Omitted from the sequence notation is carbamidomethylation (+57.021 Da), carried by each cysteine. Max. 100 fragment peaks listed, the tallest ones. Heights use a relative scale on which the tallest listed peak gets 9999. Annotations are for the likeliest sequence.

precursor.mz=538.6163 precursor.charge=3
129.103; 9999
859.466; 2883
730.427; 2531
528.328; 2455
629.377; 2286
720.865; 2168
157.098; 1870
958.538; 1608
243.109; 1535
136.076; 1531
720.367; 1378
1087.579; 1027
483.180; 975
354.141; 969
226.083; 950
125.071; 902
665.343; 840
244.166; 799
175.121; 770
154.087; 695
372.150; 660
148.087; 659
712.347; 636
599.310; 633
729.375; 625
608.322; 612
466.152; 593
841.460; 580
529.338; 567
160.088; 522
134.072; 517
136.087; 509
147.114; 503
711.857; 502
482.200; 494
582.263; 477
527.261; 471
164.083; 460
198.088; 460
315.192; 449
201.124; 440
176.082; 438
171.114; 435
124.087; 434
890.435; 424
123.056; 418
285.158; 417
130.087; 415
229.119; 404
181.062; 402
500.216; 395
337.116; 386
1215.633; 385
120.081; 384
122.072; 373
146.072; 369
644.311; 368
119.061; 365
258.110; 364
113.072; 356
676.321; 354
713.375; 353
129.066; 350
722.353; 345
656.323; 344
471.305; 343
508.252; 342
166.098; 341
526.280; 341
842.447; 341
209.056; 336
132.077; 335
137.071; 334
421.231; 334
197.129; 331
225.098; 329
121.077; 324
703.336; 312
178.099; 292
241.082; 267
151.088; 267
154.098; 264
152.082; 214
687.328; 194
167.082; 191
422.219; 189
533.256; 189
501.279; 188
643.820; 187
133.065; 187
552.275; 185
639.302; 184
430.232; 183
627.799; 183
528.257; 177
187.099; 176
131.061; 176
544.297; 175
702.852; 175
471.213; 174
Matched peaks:
ion	m/z
y1	147.114
y2	244.166
y4	471.305
y5	528.328
y6	629.377
y6++	315.192
y7	730.427
y8	859.466
y8++	430.232
y9	958.538
y10	1087.579
y10++	544.297
y11	1215.633
y11++	608.322
y12++	665.343
y13++	729.375
b2	157.098
b3	285.158
b5	527.261
y1-NH3	130.087
y8-H2O	841.460
y8-NH3	842.447
y8-H2O++	421.231
y13-H2O++	720.367
y13-NH3++	720.865
a2	129.103
internal GA	129.066
internal EV-CO	201.124
internal EV	229.119
internal QN	243.109
internal QE	258.110
internal NQE-H2O	354.141
internal NQE	372.150
internal QNQE	500.216
Possible peptides:
  GVQNQEVETTGARPK, 99%
Modifications: none
Chemical formula: C66H112N22O25
Calculated mass: 1612.8169 Da
Error: +6.3 ppm
Intensity explained: 60%
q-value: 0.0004
Taxon: Mus musculus
Measured neutral mass: 1612.827 Da
Order not fixed by the main ion series: G1-V2, A12-R13

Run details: The study's record names Homo sapiens and Mus musculus. Conditions of this sample: material: cortex; genotype: wild type; treatment: immunoprecipitation with anti-CUL3; time: adult; extract: immunoprecipitate. The protease here was trypsin. Measured on Q Exactive (HCD).